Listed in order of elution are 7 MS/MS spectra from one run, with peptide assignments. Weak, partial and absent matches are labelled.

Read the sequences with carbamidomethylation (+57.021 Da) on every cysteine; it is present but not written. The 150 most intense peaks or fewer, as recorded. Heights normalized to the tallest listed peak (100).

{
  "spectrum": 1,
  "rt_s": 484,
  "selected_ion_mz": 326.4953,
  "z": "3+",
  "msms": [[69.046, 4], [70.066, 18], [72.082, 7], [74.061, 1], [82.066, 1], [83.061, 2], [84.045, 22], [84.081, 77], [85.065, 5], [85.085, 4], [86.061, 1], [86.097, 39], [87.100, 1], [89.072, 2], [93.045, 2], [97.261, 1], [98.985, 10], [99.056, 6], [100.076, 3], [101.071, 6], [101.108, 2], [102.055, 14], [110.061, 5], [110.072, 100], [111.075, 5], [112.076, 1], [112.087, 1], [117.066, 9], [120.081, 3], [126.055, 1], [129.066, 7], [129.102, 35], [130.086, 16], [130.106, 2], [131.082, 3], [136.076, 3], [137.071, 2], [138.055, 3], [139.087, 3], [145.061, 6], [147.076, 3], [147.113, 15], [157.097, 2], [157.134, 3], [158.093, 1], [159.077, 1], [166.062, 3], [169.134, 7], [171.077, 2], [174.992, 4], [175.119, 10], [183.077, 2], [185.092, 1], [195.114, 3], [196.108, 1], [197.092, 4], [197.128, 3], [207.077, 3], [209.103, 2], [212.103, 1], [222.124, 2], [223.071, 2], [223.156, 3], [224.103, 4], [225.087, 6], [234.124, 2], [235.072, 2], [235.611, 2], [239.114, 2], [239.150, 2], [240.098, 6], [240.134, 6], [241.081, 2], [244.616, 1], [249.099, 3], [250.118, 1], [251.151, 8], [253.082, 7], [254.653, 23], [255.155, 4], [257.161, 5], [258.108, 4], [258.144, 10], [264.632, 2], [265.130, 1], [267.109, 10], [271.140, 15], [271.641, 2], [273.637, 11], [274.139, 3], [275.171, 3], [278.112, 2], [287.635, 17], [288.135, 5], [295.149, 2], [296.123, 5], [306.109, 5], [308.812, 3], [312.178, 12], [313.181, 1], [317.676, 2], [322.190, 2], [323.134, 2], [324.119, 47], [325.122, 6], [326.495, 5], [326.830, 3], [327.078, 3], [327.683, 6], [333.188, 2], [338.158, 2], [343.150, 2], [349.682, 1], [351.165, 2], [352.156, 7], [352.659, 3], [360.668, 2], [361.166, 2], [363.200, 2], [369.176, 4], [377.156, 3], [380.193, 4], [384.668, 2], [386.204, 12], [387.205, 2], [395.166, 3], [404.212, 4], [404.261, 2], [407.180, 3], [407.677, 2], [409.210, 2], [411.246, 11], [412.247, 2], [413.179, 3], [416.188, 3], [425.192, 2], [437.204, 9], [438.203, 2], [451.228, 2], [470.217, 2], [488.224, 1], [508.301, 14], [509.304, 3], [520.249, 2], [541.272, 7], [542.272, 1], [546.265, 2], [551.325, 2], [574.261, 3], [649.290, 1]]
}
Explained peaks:
y1: 147.11
y1²⁺: 74.06
y2: 275.17
y5: 649.29
y6²⁺: 360.67
y7²⁺: 425.19
b2: 258.14
b6²⁺: 352.16
b7²⁺: 416.19
y1-H2O: 129.10
y1-NH3: 130.09
y2-H2O: 257.16
y3-NH3: 386.20
b2-H2O: 240.13
b6-H2O²⁺: 343.15
b7-H2O²⁺: 407.18
a1: 101.11
parent³⁺: 326.50
imm. E-H2O: 84.05
imm. K-NH3: 84.08
imm. Q: 101.07
imm. E: 102.06
imm. K-NH3 isotope: 85.09
y1-H2O isotope: 130.11
parent³⁺ isotope: 326.83
b6²⁺ isotope: 352.66
y3-NH3 isotope: 387.21
b7-H2O²⁺ isotope: 407.68
Call: KEADMQQK
Est. probability: 90%
Next best: n/a
Formula: C39H68N12O15S
Backbone bonds with an ion: 5 of 7

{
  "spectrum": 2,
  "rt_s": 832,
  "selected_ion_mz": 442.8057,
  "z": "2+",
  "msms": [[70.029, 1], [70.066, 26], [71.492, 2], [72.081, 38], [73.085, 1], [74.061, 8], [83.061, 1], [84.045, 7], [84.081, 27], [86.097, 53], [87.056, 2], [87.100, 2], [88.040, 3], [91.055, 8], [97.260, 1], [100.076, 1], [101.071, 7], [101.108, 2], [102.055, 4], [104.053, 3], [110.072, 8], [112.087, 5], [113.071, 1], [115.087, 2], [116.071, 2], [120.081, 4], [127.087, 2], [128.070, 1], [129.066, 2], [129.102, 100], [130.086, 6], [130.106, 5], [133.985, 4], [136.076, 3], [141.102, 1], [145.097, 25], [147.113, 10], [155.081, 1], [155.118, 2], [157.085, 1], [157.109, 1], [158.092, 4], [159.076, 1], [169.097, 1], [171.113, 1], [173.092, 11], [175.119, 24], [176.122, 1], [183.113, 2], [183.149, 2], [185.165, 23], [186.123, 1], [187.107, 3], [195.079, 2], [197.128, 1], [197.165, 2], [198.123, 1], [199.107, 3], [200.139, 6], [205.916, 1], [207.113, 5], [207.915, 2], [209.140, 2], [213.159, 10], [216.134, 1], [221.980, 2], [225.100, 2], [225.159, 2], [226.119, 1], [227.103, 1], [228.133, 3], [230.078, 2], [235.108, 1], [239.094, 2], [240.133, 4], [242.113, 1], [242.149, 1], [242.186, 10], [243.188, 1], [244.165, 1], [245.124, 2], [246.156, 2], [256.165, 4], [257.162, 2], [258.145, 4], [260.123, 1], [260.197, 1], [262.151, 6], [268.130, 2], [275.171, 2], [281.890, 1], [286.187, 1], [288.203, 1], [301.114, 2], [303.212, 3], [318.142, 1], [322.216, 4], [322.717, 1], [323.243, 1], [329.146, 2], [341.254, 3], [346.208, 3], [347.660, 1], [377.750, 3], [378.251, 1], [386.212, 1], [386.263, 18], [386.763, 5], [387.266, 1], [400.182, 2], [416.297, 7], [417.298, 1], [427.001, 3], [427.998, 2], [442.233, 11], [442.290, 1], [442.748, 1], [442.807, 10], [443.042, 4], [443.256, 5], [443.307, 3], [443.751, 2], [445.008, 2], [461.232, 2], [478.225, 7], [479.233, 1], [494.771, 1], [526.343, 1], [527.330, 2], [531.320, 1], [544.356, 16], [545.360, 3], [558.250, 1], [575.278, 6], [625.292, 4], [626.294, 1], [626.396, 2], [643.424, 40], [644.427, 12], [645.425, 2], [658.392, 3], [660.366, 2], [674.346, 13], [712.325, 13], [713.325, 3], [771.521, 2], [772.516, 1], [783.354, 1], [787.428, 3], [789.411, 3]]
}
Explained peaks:
y1: 175.12
y2: 303.21
y3: 416.30
y4: 544.36
y5: 643.42
y5²⁺: 322.22
y6: 771.52
y6²⁺: 386.26
b2: 242.19
b3: 341.25
y1-H2O: 157.11
y1-NH3: 158.09
y2-NH3: 286.19
y4-H2O: 526.34
y4-NH3: 527.33
y5-NH3: 626.40
y6-NH3²⁺: 377.75
b2-NH3: 225.16
b3-H2O: 323.24
parent²⁺: 442.81
imm. V: 72.08
imm. Q-NH3: 84.05
imm. K-NH3: 84.08
imm. L/I: 86.10
imm. Q: 101.07
imm. K: 101.11
imm. R-NH3: 112.09
imm. V isotope: 73.09
imm. L/I isotope: 87.10
y1 isotope: 176.12
b2 isotope: 243.19
y5²⁺ isotope: 322.72
y6-NH3²⁺ isotope: 378.25
y6²⁺ isotope: 386.76
y6²⁺ 2nd isotope: 387.27
y3 isotope: 417.30
parent²⁺ isotope: 443.31
y4 isotope: 545.36
y5 isotope: 644.43
y5 2nd isotope: 645.43
Call: LKVQLKR
Est. probability: 98%
Next best: n/a
Formula: C40H77N13O9
Backbone bonds with an ion: 6 of 6
Probably mixed in: TASFSESR, charge 2, m/z 442.71; its peaks: b2 173.09, b3 260.12, y2 262.15, y4 478.23, y5 625.29, y6 712.33

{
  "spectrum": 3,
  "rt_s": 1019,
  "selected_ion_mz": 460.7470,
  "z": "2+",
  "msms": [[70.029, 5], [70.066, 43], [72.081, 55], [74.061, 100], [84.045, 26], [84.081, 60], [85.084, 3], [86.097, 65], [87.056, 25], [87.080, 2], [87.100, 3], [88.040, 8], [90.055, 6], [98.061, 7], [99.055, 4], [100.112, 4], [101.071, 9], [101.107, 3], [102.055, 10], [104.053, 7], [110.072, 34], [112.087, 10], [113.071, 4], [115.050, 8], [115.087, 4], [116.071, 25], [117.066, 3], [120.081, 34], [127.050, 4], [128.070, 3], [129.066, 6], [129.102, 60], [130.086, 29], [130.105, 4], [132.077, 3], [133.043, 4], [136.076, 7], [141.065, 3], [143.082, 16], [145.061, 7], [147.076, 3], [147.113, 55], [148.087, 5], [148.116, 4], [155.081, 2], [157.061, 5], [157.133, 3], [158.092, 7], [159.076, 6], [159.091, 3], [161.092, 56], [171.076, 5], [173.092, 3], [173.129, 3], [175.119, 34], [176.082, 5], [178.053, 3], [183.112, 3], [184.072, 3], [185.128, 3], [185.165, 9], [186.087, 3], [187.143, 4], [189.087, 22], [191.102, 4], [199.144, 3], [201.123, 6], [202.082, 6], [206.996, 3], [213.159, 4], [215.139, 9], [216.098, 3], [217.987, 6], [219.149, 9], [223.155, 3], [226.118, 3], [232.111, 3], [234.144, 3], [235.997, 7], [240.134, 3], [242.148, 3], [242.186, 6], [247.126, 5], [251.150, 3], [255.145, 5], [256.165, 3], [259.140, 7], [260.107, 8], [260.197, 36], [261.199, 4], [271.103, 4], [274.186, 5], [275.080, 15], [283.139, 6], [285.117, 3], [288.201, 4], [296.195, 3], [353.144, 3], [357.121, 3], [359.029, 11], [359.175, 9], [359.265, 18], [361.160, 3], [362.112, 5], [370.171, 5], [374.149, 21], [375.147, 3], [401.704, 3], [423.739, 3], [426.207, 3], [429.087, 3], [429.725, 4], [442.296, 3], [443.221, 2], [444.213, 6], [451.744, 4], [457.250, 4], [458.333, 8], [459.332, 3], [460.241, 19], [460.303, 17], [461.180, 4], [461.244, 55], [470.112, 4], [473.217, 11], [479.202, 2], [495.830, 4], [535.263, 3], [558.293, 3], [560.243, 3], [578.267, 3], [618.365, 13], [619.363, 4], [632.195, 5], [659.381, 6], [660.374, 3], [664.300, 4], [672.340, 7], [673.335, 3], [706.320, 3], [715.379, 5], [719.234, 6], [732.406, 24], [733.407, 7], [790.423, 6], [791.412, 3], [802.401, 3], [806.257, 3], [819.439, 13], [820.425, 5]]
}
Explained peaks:
y1: 147.11
y2: 260.20
y3: 359.27
y4: 458.33
y5: 618.37
y6: 732.41
y7: 819.44
b2: 189.09
y1-H2O: 129.10
y1-NH3: 130.09
y2-H2O: 242.19
y6-NH3: 715.38
b2-H2O: 171.08
b3-H2O: 285.12
a1: 74.06
a2: 161.09
parent-H2O²⁺: 451.74
internal CVV: 359.18
internal SNC: 362.11
internal NCV: 374.15
internal SNCV: 461.18
internal NCVV: 473.22
imm. V: 72.08
imm. K-NH3: 84.08
imm. L/I: 86.10
imm. N: 87.06
imm. K: 101.11
imm. C(cam): 133.04
imm. K-NH3 isotope: 85.08
imm. L/I isotope: 87.10
y1-H2O isotope: 130.11
y1 isotope: 148.12
y2 isotope: 261.20
y6 isotope: 733.41
Call: TSNCVVLK
Est. probability: 99%
Next best: n/a
Formula: C38H69N11O13S
Backbone bonds with an ion: 7 of 7

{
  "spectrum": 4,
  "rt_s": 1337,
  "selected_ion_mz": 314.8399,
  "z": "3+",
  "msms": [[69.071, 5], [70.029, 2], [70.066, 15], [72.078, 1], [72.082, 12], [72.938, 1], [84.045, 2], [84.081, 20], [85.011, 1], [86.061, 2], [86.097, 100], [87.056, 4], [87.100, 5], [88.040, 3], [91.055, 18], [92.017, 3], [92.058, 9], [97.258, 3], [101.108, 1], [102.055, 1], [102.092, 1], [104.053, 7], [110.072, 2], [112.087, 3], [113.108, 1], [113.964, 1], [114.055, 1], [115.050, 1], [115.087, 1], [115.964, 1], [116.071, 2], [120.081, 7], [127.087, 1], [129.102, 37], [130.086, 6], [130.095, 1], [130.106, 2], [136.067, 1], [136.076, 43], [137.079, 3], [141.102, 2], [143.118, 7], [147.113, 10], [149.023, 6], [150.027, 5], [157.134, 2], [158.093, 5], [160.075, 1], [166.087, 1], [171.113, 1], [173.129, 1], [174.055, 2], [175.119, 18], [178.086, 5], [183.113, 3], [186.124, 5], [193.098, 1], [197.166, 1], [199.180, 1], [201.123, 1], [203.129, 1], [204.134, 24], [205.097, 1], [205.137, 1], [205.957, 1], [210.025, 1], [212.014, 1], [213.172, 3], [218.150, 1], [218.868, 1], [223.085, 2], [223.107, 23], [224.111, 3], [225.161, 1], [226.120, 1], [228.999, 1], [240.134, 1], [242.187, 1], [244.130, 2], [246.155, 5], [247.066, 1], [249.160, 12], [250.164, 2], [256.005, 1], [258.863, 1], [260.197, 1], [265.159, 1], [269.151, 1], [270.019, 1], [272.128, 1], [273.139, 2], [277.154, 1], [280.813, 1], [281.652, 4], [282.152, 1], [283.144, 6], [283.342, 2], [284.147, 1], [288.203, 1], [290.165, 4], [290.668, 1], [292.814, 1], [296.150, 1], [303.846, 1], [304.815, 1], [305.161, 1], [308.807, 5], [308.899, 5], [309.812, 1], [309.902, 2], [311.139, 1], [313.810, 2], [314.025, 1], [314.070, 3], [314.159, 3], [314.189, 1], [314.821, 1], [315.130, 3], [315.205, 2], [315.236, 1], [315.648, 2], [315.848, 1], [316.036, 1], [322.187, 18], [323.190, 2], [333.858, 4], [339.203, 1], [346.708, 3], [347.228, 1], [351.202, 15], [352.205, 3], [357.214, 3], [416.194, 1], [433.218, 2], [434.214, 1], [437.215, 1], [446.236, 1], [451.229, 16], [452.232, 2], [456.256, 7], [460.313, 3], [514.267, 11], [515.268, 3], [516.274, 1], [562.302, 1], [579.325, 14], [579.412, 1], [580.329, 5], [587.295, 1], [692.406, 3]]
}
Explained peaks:
y1: 175.12
y2: 322.19
y3: 451.23
y3²⁺: 226.12
y4: 579.33
y4²⁺: 290.17
y5: 692.41
y5²⁺: 346.71
y1-NH3: 158.09
y2-NH3: 305.16
y3-H2O: 433.22
y4-NH3: 562.30
y4-NH3²⁺: 281.65
a2: 223.11
internal LK: 242.19
internal YL-CO: 249.16
internal YL: 277.15
imm. E-H2O: 84.05
imm. K-NH3: 84.08
imm. L/I: 86.10
imm. K: 101.11
imm. E: 102.06
imm. R-NH3: 112.09
imm. F: 120.08
imm. Y: 136.08
imm. L/I isotope: 87.10
imm. Y isotope: 137.08
a2 isotope: 224.11
internal YL-CO isotope: 250.16
y4-NH3²⁺ isotope: 282.15
y4²⁺ isotope: 290.67
y2 isotope: 323.19
y3 isotope: 452.23
y4 isotope: 580.33
Call: SYLKEFR
Est. probability: 99%
Next best: n/a
Formula: C44H67N11O12
Backbone bonds with an ion: 5 of 6

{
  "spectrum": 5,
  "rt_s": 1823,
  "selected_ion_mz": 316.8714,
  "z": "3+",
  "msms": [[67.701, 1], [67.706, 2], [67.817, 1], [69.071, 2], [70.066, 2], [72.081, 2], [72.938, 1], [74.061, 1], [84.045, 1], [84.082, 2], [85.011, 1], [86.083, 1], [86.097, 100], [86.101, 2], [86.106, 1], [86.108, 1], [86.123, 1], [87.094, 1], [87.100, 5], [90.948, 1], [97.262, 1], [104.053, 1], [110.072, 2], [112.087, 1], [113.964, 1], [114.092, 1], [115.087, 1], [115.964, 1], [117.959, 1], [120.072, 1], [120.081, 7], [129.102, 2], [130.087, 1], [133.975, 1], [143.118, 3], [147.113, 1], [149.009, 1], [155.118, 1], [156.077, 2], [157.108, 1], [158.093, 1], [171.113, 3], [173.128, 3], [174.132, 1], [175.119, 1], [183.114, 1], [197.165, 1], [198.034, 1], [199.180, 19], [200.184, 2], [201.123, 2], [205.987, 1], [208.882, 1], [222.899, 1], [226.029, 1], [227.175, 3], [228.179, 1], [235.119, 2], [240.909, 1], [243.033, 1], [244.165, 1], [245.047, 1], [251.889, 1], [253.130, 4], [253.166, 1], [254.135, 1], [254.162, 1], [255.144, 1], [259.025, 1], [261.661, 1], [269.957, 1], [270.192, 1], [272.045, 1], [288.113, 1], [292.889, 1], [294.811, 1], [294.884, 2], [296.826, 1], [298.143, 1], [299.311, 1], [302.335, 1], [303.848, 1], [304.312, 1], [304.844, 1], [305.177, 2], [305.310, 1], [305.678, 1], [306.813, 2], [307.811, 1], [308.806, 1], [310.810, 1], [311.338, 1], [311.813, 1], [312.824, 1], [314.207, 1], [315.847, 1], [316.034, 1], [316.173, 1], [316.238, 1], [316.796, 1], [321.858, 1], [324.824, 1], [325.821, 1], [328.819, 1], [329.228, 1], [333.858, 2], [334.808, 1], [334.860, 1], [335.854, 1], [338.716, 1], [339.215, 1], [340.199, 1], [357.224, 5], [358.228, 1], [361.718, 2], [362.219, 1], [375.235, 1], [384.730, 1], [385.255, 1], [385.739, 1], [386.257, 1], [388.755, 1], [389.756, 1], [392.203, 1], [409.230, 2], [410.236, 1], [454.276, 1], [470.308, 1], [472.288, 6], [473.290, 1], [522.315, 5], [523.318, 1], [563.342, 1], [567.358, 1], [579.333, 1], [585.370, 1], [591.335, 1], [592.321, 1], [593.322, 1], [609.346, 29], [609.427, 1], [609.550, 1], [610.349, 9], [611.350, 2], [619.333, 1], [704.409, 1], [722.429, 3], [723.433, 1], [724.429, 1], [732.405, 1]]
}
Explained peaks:
y1: 147.11
y1²⁺: 74.06
y6: 722.43
y6²⁺: 361.72
b2: 227.18
b4: 470.31
y1-H2O: 129.10
y1-NH3: 130.09
y6-H2O: 704.41
a2: 199.18
internal LR: 270.19
internal LRS-H2O: 339.22
internal LRS: 357.22
imm. K-NH3: 84.08
imm. L/I: 86.10
imm. R-NH3: 112.09
imm. F: 120.08
a2 isotope: 200.18
b2 isotope: 228.18
internal LRS isotope: 358.23
y6²⁺ isotope: 362.22
y6 isotope: 723.43
Call: ILRSKFGK
Est. probability: 55%
Next best: other 45%

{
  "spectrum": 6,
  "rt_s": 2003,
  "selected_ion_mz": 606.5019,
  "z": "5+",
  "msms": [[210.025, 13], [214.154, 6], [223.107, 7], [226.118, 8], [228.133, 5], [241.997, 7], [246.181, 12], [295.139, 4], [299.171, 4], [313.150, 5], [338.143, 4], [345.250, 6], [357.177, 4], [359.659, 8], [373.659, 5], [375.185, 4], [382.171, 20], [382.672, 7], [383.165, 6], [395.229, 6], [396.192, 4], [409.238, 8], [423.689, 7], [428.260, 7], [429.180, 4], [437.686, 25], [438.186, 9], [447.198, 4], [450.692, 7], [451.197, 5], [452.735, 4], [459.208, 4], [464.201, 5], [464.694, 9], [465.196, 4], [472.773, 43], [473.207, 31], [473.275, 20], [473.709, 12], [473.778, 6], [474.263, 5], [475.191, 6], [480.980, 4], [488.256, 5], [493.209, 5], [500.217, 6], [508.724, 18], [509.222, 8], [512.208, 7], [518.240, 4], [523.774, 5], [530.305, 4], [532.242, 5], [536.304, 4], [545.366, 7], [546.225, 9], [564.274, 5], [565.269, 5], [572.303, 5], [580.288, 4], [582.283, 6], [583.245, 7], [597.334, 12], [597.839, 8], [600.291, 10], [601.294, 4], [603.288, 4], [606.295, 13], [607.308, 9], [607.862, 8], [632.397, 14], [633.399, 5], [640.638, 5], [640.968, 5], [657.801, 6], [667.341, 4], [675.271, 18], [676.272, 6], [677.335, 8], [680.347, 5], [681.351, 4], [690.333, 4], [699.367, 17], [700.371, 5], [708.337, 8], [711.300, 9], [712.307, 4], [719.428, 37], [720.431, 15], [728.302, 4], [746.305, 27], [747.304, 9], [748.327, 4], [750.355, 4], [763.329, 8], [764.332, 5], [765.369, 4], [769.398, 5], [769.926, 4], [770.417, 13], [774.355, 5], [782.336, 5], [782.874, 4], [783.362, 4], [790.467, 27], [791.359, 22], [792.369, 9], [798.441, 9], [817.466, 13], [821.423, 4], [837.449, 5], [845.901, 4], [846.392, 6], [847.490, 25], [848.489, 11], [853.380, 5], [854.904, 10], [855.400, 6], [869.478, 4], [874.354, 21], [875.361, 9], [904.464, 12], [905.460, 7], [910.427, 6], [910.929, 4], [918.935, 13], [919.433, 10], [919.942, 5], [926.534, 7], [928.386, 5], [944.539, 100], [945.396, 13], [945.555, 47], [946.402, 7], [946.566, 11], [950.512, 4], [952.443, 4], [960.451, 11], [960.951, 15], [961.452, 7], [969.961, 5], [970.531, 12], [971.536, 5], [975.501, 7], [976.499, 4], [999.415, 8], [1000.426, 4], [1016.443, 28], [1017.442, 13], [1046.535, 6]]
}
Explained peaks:
y2: 246.18
y3: 345.25
y5: 545.37
y6: 632.40
y7: 719.43
y8: 790.47
y9: 847.49
y10: 944.54
y10²⁺: 472.77
y17³⁺: 572.30
b4: 475.19
b5: 546.23
b6: 675.27
b6²⁺: 338.14
b7: 746.31
b7²⁺: 373.66
b8²⁺: 437.69
b9: 945.40
b9²⁺: 473.21
b10: 1016.44
b10²⁺: 508.72
b11²⁺: 565.27
b13²⁺: 657.80
b15²⁺: 782.87
b17²⁺: 854.90
b18²⁺: 918.94
y10-H2O: 926.53
b7-H2O: 728.30
b8-NH3²⁺: 429.18
b9-NH3: 928.39
b9-H2O²⁺: 464.20
b9-NH3²⁺: 464.69
b10-NH3: 999.42
b10-NH3²⁺: 500.22
b15-NH3²⁺: 774.36
b17-H2O²⁺: 845.90
b17-NH3²⁺: 846.39
b18-NH3²⁺: 910.43
b19-H2O²⁺: 960.45
b19-NH3²⁺: 960.95
a2: 223.11
a4: 447.20
internal PGA: 226.12
internal IN: 228.13
internal AIN: 299.17
internal PGAS: 313.15
internal SSSL: 375.19
internal SSHA: 383.17
b8²⁺ isotope: 438.19
b9-NH3²⁺ isotope: 465.20
y10²⁺ isotope: 473.28
b9²⁺ isotope: 473.71
y10²⁺ 2nd isotope: 473.78
b10²⁺ isotope: 509.22
y6 isotope: 633.40
b6 isotope: 676.27
y7 isotope: 720.43
b7 isotope: 747.30
y9 isotope: 848.49
b17²⁺ isotope: 855.40
b18-NH3²⁺ isotope: 910.93
b18²⁺ isotope: 919.43
b18²⁺ 2nd isotope: 919.94
b9 isotope: 946.40
b19-NH3²⁺ isotope: 961.45
b10-NH3 isotope: 1000.43
b10 isotope: 1017.44
Call: YSSHAEAQAAINALHGSQTM[Oxidation]PGASSSLVVK
Est. probability: 99%
Next best: n/a
Formula: C128H206N38O45S
Backbone bonds with an ion: 20 of 29

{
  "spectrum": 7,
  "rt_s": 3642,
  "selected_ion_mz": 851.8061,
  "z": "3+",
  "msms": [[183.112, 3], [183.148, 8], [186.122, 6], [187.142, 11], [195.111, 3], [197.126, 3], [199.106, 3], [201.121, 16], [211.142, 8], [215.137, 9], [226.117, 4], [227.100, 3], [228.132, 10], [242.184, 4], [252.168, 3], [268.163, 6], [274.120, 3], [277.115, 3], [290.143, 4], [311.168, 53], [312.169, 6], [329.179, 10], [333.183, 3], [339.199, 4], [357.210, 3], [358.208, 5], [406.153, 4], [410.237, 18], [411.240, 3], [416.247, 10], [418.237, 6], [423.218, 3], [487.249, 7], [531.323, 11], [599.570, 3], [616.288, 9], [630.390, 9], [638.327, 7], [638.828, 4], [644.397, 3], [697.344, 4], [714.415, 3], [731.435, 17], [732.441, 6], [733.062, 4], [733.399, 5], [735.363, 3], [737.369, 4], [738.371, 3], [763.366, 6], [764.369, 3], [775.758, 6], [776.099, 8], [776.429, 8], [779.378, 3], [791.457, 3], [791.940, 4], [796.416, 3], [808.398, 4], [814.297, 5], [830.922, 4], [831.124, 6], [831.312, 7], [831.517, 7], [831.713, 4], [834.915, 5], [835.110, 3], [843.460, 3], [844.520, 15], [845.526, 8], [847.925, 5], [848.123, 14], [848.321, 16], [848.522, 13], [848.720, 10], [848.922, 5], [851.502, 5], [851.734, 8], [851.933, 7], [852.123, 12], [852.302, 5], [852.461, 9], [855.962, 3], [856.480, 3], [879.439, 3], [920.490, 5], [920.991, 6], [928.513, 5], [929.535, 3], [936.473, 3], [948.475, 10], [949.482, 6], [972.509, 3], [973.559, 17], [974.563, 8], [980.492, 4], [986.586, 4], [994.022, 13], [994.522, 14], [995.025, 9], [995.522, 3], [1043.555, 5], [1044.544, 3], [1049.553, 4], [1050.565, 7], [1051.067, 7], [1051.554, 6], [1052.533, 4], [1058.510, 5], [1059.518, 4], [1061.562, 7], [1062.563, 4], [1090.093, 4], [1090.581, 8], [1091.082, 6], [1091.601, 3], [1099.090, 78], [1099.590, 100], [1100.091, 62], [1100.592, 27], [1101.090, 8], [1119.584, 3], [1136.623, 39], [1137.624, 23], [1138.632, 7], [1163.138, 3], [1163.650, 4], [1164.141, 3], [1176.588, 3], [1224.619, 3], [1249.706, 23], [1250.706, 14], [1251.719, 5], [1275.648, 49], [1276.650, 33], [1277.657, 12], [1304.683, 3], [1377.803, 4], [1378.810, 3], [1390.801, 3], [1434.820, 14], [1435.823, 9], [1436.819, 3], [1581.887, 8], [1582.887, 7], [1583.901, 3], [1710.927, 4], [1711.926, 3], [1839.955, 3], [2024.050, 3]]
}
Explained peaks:
y2: 290.14
y3: 418.24
y4: 531.32
y5: 630.39
y6: 731.44
y7: 844.52
y8: 973.56
y9: 1136.62
y10: 1249.71
y11: 1377.80
y12: 1434.82
y13: 1581.89
y14: 1710.93
y14²⁺: 855.96
y15: 1839.96
y15²⁺: 920.49
y16²⁺: 994.02
y17²⁺: 1050.57
y18²⁺: 1099.09
y18³⁺: 733.06
y19²⁺: 1163.14
y19³⁺: 775.76
b3: 357.21
b6: 714.42
b7: 843.46
b10: 1176.59
b11: 1304.68
y18-H2O²⁺: 1090.09
y18-NH3²⁺: 1090.58
b3-H2O: 339.20
a2: 201.12
internal PL-CO: 183.15
internal GK: 186.12
internal LT-CO: 187.14
internal LT-H2O: 197.13
internal PL: 211.14
internal LT: 215.14
internal LK: 242.18
internal FE: 277.12
internal PLF: 358.21
internal PLFE: 487.25
internal PLFEEF: 763.37
y6 isotope: 732.44
y18³⁺ isotope: 733.40
internal PLFEEF isotope: 764.37
y19³⁺ isotope: 776.10
y19³⁺ 2nd isotope: 776.43
y7 isotope: 845.53
y15²⁺ isotope: 920.99
y8 isotope: 974.56
y16²⁺ isotope: 994.52
y16²⁺ 2nd isotope: 995.03
y16²⁺ 3rd isotope: 995.52
y17²⁺ isotope: 1051.07
y18-NH3²⁺ isotope: 1091.08
y18²⁺ isotope: 1099.59
y18²⁺ 2nd isotope: 1100.09
y18²⁺ 3rd isotope: 1100.59
y9 isotope: 1137.62
y9 2nd isotope: 1138.63
y19²⁺ isotope: 1163.65
y10 isotope: 1250.71
y10 2nd isotope: 1251.72
y11 isotope: 1378.81
y12 isotope: 1435.82
y12 2nd isotope: 1436.82
y13 isotope: 1582.89
y13 2nd isotope: 1583.90
y14 isotope: 1711.93
Call: DLKPLFEEFGKIYELTVLKDR
Est. probability: 99%
Next best: n/a
Formula: C120H189N27O34
Backbone bonds with an ion: 18 of 20

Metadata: Sample source (organism): Homo sapiens. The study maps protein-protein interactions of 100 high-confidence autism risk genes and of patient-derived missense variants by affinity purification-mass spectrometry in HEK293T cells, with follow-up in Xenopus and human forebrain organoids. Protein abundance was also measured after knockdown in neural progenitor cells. Sample conditions: method: Orbitrap Fusion Lumos, label-free. Digestion protease: trypsin. Fragmentation type: HCD.